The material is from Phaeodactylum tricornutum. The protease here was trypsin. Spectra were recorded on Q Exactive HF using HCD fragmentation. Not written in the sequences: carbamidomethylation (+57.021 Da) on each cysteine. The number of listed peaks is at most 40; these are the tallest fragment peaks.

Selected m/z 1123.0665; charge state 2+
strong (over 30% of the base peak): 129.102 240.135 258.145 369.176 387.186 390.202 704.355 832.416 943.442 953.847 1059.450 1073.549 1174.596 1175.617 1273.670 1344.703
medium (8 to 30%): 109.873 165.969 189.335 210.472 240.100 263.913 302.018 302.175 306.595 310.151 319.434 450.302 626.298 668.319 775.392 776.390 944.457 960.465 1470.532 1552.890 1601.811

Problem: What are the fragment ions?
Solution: [(129.102, "y_1-18"), (240.135, "b_2-18"), (258.145, "b_2"), (369.176, "b_3-18"), (387.186, "b_3"), (390.202, "y_3"), (704.355, "y_6"), (775.392, "y_7"), (776.390, "y_7 13C"), (832.416, "y_8"), (943.442, "y_9-17"), (960.465, "y_9"), (1073.549, "y_10"), (1174.596, "y_11"), (1273.670, "y_12"), (1344.703, "y_13"), (1601.811, "y_15")]

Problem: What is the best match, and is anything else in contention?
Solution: EKETGVEQAVTIQGASNLNEK
Confidence: 0.99

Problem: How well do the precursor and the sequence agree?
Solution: Error -2.2 ppm vs. calculated m/z 1123.0690.